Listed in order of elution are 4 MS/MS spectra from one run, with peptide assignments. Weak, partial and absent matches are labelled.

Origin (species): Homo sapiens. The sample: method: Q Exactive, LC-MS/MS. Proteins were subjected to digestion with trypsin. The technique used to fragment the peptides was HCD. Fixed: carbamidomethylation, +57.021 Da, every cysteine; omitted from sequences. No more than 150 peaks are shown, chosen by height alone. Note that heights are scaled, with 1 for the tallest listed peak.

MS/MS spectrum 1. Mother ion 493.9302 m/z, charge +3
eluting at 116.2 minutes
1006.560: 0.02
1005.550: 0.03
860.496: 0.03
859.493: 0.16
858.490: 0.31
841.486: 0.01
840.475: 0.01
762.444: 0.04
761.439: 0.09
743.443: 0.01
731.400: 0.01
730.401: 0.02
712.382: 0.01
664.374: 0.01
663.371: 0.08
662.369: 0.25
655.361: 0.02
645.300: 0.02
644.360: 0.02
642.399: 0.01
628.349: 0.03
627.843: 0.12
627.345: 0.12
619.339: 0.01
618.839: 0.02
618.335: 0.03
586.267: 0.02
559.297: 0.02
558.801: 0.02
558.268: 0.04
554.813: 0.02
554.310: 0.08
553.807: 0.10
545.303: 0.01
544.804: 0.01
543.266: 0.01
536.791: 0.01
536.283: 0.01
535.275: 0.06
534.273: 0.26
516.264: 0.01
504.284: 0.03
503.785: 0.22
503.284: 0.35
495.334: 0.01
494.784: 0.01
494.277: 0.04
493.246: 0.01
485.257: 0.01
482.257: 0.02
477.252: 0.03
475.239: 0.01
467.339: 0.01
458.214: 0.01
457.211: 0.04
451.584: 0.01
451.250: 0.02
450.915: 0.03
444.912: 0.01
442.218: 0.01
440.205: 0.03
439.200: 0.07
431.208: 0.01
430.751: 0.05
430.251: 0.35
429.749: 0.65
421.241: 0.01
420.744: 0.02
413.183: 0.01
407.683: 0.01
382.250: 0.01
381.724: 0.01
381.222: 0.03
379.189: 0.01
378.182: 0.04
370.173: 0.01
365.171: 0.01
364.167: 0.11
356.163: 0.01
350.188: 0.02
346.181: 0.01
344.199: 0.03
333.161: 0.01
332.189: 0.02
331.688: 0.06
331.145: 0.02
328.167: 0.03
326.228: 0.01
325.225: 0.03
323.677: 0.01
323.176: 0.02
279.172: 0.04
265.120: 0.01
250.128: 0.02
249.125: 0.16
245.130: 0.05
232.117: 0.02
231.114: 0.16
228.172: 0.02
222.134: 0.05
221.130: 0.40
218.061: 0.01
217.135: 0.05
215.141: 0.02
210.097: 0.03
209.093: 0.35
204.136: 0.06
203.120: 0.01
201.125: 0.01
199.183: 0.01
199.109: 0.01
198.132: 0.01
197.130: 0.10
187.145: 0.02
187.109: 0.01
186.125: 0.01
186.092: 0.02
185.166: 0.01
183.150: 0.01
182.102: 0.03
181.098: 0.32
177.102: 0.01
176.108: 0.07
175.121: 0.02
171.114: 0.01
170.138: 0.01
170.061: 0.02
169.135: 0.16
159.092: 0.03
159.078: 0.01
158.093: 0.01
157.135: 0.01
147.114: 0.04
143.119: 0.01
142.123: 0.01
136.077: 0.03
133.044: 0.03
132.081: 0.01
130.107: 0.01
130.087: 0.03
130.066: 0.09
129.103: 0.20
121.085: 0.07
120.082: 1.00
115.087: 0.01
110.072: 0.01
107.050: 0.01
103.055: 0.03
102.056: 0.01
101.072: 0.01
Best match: EPFTFPVKGICGK 99%
Theoretical neutral mass: 1478.7592 Da
Peak assignments: 147.114 = y1, 204.136 = y2, 364.167 = y3, 477.252 = y4, 534.273 = y5, 662.369 = y6, 331.688 = y6^2+, 761.439 = y7, 381.222 = y7^2+, 858.490 = y8, 429.749 = y8^2+, 503.284 = y9^2+, 553.807 = y10^2+, 627.345 = y11^2+, 450.915 = y12^3+, 129.103 = y1-H2O, 130.087 = y1-NH3, 186.125 = y2-H2O, 187.109 = y2-NH3, 323.176 = y6-NH3^2+, 544.804 = y10-H2O^2+, 618.335 = y11-H2O^2+, 209.093 = b2-H2O, 356.163 = b3-H2O, 457.211 = b4-H2O, 102.056 = a1, 199.109 = a2, 346.181 = a3, 143.119 = GI-CO internal, 169.135 = PV-CO internal, 171.114 = GI internal, 197.130 = PV internal, 217.135 = PF-CO internal, 218.061 = CG internal, 221.130 = FT-CO internal, 228.172 = VK internal, 231.114 = FT-H2O internal, 245.130 = PF internal, 249.125 = FT internal, 325.225 = PVK internal, 331.145 = GIC internal, 344.199 = FPV internal, 493.246 = PFTF internal, 495.334 = PVKGI internal, 655.361 = PVKGIC internal, 120.082 = F immonium, 133.044 = C(cam) immonium, 121.085 = F immonium iso1, 130.107 = y1-H2O iso1, 170.138 = PV-CO internal iso1, 198.132 = PV internal iso1, 210.097 = b2-H2O iso1, 222.134 = FT-CO internal iso1, 232.117 = FT-H2O internal iso1, 250.128 = FT internal iso1, 323.677 = y6-NH3^2+ iso1, 326.228 = PVK internal iso1, 332.189 = y6^2+ iso1, 365.171 = y3 iso1, 381.724 = y7^2+ iso1, 430.251 = y8^2+ iso1, 430.751 = y8^2+ iso2, 451.250 = y12^3+ iso1, 451.584 = y12^3+ iso2, 458.214 = b4-H2O iso1, 503.785 = y9^2+ iso1, 504.284 = y9^2+ iso2, 535.275 = y5 iso1, 536.283 = y5 iso2, 545.303 = y10-H2O^2+ iso1, 554.310 = y10^2+ iso1, 554.813 = y10^2+ iso2, 618.839 = y11-H2O^2+ iso1, 619.339 = y11-H2O^2+ iso2, 627.843 = y11^2+ iso1, 628.349 = y11^2+ iso2, 663.371 = y6 iso1, 664.374 = y6 iso2, 762.444 = y7 iso1, 859.493 = y8 iso1, 860.496 = y8 iso2

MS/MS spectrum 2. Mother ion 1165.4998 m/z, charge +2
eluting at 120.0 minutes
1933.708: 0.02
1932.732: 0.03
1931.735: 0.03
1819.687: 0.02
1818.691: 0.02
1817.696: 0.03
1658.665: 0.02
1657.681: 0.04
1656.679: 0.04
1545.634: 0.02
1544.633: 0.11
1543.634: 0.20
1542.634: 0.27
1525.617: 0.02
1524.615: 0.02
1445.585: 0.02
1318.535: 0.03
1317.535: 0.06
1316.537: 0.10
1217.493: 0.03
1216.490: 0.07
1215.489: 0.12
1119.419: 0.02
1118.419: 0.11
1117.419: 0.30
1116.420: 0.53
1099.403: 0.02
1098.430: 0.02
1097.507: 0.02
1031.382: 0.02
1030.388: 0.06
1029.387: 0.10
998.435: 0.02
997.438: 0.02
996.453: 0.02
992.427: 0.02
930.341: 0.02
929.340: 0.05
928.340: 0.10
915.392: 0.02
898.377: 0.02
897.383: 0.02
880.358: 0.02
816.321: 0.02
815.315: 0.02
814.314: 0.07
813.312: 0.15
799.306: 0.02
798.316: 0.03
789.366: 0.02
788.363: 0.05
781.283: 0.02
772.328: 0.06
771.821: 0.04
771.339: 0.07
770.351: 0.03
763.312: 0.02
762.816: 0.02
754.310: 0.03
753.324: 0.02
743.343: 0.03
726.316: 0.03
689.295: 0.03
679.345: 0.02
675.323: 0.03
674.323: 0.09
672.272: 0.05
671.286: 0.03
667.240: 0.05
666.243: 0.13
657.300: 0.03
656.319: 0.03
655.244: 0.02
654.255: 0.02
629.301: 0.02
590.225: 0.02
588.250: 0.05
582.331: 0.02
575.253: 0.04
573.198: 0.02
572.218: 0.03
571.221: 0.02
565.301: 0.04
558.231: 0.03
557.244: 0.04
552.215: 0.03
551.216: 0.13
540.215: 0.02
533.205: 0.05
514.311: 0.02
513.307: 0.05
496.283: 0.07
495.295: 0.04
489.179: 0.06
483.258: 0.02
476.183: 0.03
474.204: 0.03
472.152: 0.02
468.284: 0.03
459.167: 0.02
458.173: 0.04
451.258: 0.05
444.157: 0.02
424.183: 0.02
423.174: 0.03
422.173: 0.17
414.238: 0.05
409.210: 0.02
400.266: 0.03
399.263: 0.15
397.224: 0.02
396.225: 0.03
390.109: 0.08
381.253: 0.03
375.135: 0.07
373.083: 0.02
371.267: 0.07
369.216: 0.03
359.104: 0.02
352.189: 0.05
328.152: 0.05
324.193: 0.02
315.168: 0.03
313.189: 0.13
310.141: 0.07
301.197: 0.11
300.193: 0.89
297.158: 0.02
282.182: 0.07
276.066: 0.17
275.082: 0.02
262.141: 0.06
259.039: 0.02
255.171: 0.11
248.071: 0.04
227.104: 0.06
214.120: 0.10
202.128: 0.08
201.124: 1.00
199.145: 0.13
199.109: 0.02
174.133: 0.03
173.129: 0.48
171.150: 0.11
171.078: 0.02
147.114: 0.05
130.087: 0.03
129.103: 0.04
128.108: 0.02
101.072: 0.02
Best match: TVVVN[+0.9840]CNPETVSTDFDECDK 65% / TVVVNCN[+0.9840]PETVSTDFDECDK 30%
Same sequence; the site is what is uncertain.
Peak assignments, assuming the first: 147.114 = y1, 262.141 = y2, 422.173 = y3, 551.216 = y4, 666.243 = y5, 813.312 = y6, 928.340 = y7, 1029.387 = y8, 1116.420 = y9, 1215.489 = y10, 1316.537 = y11, 1445.585 = y12, 1542.634 = y13, 771.821 = y13^2+, 1656.679 = y14, 1931.735 = y16, 201.124 = b2, 300.193 = b3, 399.263 = b4, 674.323 = b6, 788.363 = b7, 129.103 = y1-H2O, 130.087 = y1-NH3, 533.205 = y4-H2O, 1099.403 = y9-NH3, 1524.615 = y13-H2O, 762.816 = y13-H2O^2+, 282.182 = b3-H2O, 381.253 = b4-H2O, 496.283 = b5-H2O, 657.300 = b6-NH3, 770.351 = b7-H2O, 771.339 = b7-NH3, 996.453 = b9-H2O, 997.438 = b9-NH3, 1097.507 = b10-H2O, 173.129 = a2, 371.267 = a4, 171.150 = VV-CO internal, 199.109 = PE-CO internal, 199.145 = VV internal, 227.104 = PE internal, 248.071 = N[+0.9840]C-CO internal, 275.082 = CN internal, 276.066 = N[+0.9840]C internal, 310.141 = PET-H2O internal, 328.152 = PET internal, 375.135 = VN[+0.9840]C internal, 390.109 = N[+0.9840]CN internal, 474.204 = VVN[+0.9840]C internal, 489.179 = VN[+0.9840]CN internal, 174.133 = a2 iso1, 202.128 = b2 iso1, 301.197 = b3 iso1, 400.266 = b4 iso1, 423.174 = y3 iso1, 552.215 = y4 iso1, 667.240 = y5 iso1, 675.323 = b6 iso1, 763.312 = y13-H2O^2+ iso1, 772.328 = y13^2+ iso1, 789.366 = b7 iso1, 814.314 = y6 iso1, 815.315 = y6 iso2, 816.321 = y6 iso3, 929.340 = y7 iso1, 930.341 = y7 iso2, 998.435 = b9-NH3 iso1, 1030.388 = y8 iso1, 1117.419 = y9 iso1, 1118.419 = y9 iso2, 1119.419 = y9 iso3, 1216.490 = y10 iso1, 1217.493 = y10 iso2, 1317.535 = y11 iso1, 1318.535 = y11 iso2, 1525.617 = y13-H2O iso1, 1543.634 = y13 iso1, 1544.633 = y13 iso2, 1545.634 = y13 iso3, 1657.681 = y14 iso1, 1932.732 = y16 iso1

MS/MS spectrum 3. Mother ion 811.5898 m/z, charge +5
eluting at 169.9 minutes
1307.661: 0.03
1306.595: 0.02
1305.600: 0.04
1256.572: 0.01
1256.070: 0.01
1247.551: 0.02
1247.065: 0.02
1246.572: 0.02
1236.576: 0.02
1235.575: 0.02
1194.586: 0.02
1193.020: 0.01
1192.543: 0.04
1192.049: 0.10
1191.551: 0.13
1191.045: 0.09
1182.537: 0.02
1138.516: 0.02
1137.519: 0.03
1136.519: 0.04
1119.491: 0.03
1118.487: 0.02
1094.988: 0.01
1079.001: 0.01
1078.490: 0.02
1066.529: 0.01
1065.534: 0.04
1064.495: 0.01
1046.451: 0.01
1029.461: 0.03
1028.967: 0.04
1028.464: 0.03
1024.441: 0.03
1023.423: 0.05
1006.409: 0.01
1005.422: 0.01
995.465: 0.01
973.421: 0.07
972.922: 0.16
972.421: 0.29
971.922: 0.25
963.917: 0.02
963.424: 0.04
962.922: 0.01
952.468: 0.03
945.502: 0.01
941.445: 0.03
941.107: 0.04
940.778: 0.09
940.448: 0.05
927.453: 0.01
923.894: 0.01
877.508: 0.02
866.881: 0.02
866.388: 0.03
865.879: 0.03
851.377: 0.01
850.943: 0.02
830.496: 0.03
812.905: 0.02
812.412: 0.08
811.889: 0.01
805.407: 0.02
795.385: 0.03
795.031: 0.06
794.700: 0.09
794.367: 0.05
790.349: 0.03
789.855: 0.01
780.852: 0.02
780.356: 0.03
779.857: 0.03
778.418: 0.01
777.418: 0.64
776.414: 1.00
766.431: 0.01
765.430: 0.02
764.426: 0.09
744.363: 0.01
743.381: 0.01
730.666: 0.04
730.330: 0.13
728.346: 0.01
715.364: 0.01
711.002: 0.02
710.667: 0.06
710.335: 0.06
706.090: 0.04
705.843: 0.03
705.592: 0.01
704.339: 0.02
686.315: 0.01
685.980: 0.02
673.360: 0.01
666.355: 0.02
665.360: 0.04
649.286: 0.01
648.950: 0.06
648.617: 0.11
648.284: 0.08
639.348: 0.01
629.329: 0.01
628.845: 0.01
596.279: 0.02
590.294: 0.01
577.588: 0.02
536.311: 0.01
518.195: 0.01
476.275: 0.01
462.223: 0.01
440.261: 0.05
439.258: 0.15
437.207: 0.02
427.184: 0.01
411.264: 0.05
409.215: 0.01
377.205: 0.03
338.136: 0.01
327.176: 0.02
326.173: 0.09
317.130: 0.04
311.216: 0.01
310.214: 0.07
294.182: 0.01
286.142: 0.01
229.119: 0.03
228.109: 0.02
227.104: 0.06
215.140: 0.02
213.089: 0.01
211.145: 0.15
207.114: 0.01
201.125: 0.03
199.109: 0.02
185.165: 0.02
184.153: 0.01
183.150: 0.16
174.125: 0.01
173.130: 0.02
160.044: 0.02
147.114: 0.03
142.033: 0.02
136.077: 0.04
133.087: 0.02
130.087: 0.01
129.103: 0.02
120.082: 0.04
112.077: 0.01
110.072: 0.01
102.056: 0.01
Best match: YASICQQN[+0.9840]GLVPIVEPEVIPDGDHDLEHCQYVTEK 85%
Theoretical neutral mass: 4052.8772 Da
Peak assignments: 147.114 = y1, 377.205 = y3, 476.275 = y4, 1064.495 = y8, 779.857 = y12^2+, 865.879 = y14^2+, 577.588 = y14^3+, 971.922 = y16^2+, 648.284 = y16^3+, 1028.464 = y17^2+, 685.980 = y17^3+, 1191.045 = y20^2+, 794.367 = y20^3+, 940.448 = y24^3+, 851.377 = b7, 1023.423 = b9, 1136.519 = b10, 1235.575 = b11, 129.103 = y1-H2O, 130.087 = y1-NH3, 962.922 = y16-H2O^2+, 1182.537 = y20-NH3^2+, 1246.572 = y21-H2O^2+, 1005.422 = b9-H2O, 1006.409 = b9-NH3, 1119.491 = b10-NH3, 207.114 = a2, 286.142 = N[+0.9840]GL internal, 310.214 = LVP internal, 326.173 = VEP internal, 439.258 = PIVE internal, 536.311 = PIVEP internal, 102.056 = E immonium, 110.072 = H immonium, 136.077 = Y immonium, 311.216 = LVP internal iso1, 327.176 = VEP internal iso1, 440.261 = PIVE internal iso1, 648.617 = y16^3+ iso1, 648.950 = y16^3+ iso2, 649.286 = y16^3+ iso3, 686.315 = y17^3+ iso1, 780.356 = y12^2+ iso1, 780.852 = y12^2+ iso2, 794.700 = y20^3+ iso1, 795.031 = y20^3+ iso2, 866.388 = y14^2+ iso1, 940.778 = y24^3+ iso1, 941.107 = y24^3+ iso2, 941.445 = y24^3+ iso3, 972.421 = y16^2+ iso1, 972.922 = y16^2+ iso2, 973.421 = y16^2+ iso3, 1028.967 = y17^2+ iso1, 1029.461 = y17^2+ iso2, 1137.519 = b10 iso1, 1138.516 = b10 iso2, 1191.551 = y20^2+ iso1, 1192.049 = y20^2+ iso2, 1192.543 = y20^2+ iso3, 1236.576 = b11 iso1, 1247.065 = y21-H2O^2+ iso1

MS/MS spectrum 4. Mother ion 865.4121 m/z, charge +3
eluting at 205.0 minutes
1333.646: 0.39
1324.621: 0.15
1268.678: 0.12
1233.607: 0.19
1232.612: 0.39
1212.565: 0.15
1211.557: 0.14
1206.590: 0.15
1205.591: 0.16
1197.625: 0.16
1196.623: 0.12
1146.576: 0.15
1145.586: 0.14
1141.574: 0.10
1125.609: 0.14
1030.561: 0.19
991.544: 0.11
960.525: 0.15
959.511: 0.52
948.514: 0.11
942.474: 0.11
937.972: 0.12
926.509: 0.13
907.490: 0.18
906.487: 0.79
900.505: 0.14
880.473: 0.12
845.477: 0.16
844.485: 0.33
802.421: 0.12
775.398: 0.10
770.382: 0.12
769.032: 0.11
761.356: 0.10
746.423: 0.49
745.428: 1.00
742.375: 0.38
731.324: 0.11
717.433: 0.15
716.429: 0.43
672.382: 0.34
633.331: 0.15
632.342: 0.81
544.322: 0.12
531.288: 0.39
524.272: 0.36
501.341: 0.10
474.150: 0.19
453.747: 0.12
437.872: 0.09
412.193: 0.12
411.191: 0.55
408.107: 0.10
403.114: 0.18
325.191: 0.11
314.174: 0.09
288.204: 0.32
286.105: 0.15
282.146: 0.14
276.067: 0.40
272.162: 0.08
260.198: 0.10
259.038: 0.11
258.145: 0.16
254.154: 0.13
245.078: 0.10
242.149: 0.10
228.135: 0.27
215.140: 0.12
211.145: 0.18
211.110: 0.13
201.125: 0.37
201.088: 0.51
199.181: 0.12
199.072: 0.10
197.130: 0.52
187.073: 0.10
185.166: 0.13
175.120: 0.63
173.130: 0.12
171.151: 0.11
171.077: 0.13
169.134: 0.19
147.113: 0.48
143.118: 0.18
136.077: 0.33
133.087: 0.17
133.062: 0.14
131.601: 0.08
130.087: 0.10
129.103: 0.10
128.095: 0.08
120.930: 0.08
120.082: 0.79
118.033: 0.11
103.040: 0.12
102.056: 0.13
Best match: LNEDMACSVAGITSDAN[+0.9840]VLTNELR 99%
Theoretical neutral mass: 2593.2000 Da
Peak assignments: 175.120 = y1, 288.204 = y2, 531.288 = y4, 632.342 = y5, 745.428 = y6, 844.485 = y7, 959.511 = y8, 1030.561 = y9, 1145.586 = y10, 1232.612 = y11, 1333.646 = y12, 228.135 = b2, 942.474 = y8-NH3, 211.110 = b2-NH3, 242.149 = AGI internal, 258.145 = SVA internal, 272.162 = GIT internal, 102.056 = E immonium, 1233.607 = y11 iso1